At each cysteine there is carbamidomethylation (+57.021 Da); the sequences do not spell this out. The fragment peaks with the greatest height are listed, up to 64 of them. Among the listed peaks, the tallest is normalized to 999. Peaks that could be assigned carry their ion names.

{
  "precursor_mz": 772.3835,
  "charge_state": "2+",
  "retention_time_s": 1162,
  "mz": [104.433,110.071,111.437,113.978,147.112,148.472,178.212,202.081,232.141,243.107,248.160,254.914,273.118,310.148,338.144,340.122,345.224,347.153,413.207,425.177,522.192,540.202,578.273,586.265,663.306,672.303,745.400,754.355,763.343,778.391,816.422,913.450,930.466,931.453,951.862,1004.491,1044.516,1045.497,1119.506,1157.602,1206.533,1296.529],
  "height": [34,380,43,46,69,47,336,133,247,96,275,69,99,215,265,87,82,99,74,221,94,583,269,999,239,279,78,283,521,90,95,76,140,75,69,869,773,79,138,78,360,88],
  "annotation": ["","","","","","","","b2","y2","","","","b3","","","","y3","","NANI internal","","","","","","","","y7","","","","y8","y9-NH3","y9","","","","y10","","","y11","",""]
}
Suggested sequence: SNANINNANNTALGR (0.99)
Elemental formula: C60H102N24O24 | Theoretical neutral mass: 1542.7499 Da | Error: +1.7 ppm | Backbone bonds with an ion: 9 of 14 | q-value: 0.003 | Precursor neutral mass: 1542.752 Da | Stretches of unproven order: S1-N2, N9-A12, G14-R15

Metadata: Recorded for this sample: run type: standard; material: synthetic tryptic peptide pool. Recorded with HCD fragmentation (instrument: Orbitrap Fusion ETD). The peptides are synthetic standards.